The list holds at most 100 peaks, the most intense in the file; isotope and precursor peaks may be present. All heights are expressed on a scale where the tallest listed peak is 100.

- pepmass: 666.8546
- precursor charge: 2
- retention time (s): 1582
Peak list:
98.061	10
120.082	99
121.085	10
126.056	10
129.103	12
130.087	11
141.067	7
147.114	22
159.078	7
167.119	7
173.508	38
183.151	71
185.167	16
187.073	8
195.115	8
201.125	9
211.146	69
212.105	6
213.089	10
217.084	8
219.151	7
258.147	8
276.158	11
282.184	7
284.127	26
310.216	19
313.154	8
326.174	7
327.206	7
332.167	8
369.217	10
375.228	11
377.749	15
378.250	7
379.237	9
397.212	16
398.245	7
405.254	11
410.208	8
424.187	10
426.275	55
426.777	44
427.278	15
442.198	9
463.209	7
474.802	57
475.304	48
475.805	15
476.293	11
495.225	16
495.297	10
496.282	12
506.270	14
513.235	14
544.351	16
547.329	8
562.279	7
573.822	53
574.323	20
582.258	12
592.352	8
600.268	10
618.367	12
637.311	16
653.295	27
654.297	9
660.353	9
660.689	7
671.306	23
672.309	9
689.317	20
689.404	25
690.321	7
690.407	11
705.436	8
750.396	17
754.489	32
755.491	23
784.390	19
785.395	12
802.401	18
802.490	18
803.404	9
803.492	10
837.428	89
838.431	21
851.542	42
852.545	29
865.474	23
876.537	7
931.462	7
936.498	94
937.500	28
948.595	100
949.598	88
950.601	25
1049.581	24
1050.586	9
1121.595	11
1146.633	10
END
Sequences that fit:
1) ADPLVSLMMVEK (very strong, 99%)
Monoisotopic mass: 1331.6829 Da; Error: +8.8 ppm; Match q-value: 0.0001; Protein: 26S proteasome regulatory subunit 8 homolog (RPT6, Q01939); Location: 130-141; Organism: Saccharomyces cerevisiae; Residues whose order the peaks leave open: A1-D2
Peak assignments:
936.498: y8
837.428: y7
573.822: y10++
937.500: y8 13C
284.127: b3
1049.581: y9
147.114: y1
838.431: y7 13C
574.323: y10++ 13C
310.216: int(PLV)
750.396: y6
397.212: b4
637.311: y5
506.270: y4
129.103: y1-H2O
496.282: b5
130.087: y1-NH3
276.158: y2
375.228: y3
1146.633: y10
369.217: a4
1050.586: y9 13C
332.167: int(SLM)
258.147: y2-H2O
187.073: b2
326.174: int(DPL)
463.209: int(SLMM)
159.078: a2

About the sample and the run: Biological source: Saccharomyces cerevisiae. Sample details: method: nano C18 LC, Orbitrap Fusion DDA, label-free. The sample was digested using trypsin. Fragmentation type: HCD.